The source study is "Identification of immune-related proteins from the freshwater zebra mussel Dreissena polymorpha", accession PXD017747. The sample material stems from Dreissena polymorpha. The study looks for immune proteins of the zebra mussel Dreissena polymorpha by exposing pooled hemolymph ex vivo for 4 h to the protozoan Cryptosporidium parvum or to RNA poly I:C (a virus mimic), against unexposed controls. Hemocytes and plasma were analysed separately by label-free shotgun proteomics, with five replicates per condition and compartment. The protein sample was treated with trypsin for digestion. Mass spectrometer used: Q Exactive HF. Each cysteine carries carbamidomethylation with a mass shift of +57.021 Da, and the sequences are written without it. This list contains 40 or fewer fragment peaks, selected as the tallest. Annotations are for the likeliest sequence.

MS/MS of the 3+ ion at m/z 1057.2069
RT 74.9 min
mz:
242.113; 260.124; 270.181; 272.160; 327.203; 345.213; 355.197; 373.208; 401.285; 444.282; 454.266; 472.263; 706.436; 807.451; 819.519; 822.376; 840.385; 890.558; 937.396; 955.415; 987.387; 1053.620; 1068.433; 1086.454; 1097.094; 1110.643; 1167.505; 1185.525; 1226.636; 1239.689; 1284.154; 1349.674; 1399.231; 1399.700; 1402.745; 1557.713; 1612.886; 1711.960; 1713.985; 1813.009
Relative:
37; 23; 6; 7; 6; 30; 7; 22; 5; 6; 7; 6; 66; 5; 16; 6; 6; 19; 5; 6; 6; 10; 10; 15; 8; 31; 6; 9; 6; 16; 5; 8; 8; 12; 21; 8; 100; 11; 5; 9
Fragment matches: 401.285 y3; 706.436 y6; 819.519 y7; 890.558 y8; 1053.620 y9; 1110.643 y10; 1239.689 y11; 1402.745 y12; 1612.886 y14; 1711.960 y15; 1813.009 y16; 1097.094 y20(2+); 1226.636 y23(2+); 1284.154 y24(2+); 1349.674 y25(2+); 260.124 b3; 373.208 b4; 1557.713 b16; 345.213 y6-NH3(2+); 242.113 b3-H2O; 355.197 b4-H2O; 454.266 b5-H2O; 270.181 int GIV; 272.160 int TGI
Sequence: TTGIVMDSGDGVSHTVPIYEGYALPHAILR
Certainty: 99%
Mods: none
Calculated mass: 3168.5914 Da
Precursor mass error: +2.4 ppm
Matched intensity: 81%
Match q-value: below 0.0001